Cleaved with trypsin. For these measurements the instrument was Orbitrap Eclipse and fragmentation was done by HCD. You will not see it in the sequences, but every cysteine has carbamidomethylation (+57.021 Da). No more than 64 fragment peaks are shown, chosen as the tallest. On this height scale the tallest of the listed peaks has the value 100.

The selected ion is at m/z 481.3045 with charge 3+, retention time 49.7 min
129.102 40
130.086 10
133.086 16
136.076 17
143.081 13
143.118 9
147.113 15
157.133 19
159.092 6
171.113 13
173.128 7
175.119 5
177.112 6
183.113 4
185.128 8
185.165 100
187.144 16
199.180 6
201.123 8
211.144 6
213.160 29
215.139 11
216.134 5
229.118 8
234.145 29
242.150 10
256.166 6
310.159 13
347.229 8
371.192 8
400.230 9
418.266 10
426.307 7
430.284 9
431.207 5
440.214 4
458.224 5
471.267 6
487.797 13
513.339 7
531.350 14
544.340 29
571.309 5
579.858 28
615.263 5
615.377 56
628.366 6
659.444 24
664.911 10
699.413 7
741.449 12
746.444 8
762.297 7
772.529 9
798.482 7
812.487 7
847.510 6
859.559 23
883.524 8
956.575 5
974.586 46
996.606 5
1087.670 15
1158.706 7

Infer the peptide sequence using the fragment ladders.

Given a precursor m/z of 481.3045 and a charge of 3+, the neutral mass equals 1440.892 Da.

In the y series, reading runs from the C-terminus and begins at water plus a proton (19.018):
y1 147.113: +128.095 = K
y2 234.145: +87.032 = S
y3 347.229: +113.084 = L/I
y4 418.266: +71.037 = A
y5 531.350: +113.084 = L/I
y6 659.444: +128.094 = K
y7 772.529: +113.085 = L/I
y8 859.559: +87.030 = S
y9 974.586: +115.027 = D
y10 1087.670: +113.084 = L/I
y11 1158.706: +71.036 = A
End of the y ladder to MH+: 283.19 = unidentified residues

Reading, N- to C-terminus: <283.19>ALDSLKLALSK (unresolved stretches are given as masses). Mass does not tell L from I, so L stands for either.

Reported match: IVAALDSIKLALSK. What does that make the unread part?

- IVA: calculated 283.190, observed 283.19
Whole peptide: calculated 1440.892 Da, measured 1440.892.

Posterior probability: 99%
Explained peaks:
129.102 y1-H2O
130.086 y1-NH3
143.081 int. AA
143.118 int. VA-CO
147.113 y1
157.133 int. AL-CO
171.113 int. VA
185.128 int. AL
185.165 a2
201.123 y4-NH3²⁺
213.160 b2
216.134 y2-H2O
229.118 int. LD
234.145 y2
242.150 int. VAA
256.166 int. AAL
347.229 y3
371.192 int. AALD
418.266 y4
426.307 int. IKLA
430.284 y8²⁺
487.797 y9²⁺
513.339 y5-H2O
531.350 y5
544.340 y10²⁺
579.858 y11²⁺
615.377 y12²⁺
659.444 y6
664.911 y13²⁺
772.529 y7
859.559 y8
956.575 y9-H2O
974.586 y9
1087.670 y10
1158.706 y11